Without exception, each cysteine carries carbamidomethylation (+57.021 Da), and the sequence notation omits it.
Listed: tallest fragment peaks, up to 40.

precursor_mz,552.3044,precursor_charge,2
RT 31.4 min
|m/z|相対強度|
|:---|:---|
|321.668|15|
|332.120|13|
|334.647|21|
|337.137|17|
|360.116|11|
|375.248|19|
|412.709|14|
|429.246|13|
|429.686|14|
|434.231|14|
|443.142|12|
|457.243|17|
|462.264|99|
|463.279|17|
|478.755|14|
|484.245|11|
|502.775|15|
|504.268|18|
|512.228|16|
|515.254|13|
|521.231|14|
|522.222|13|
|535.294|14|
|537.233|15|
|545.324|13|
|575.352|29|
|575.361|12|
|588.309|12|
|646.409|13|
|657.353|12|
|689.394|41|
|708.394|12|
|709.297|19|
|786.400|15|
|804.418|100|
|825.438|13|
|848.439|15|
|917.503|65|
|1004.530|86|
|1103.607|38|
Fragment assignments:
m/z 462.264: y(4)
m/z 502.775: y(9)^2
m/z 512.228: b(5)-17
m/z 575.352: y(5)
m/z 689.394: y(6)
m/z 786.400: y(7)-18
m/z 804.418: y(7)
m/z 917.503: y(8)
m/z 1004.530: y(9)
m/z 1103.607: precursor
Suggested sequence: VSLDNISSIR - 99%
Modified residues: none; Chemical formula: C46H82N14O17; Monoisotopic mass: 1102.5982 Da; Mass error: -3.6 ppm; Matched intensity: 54%; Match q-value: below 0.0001; Protein match: Flagellar motor switch protein FliM (fliM, B8GXB5); Protein positions: 118-127; Peptide ends: one end was not made by the enzyme

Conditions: The origin of the sample is Caulobacter vibrioides NA1000. Protein cleavage by trypsin. The data come from timsTOF Pro.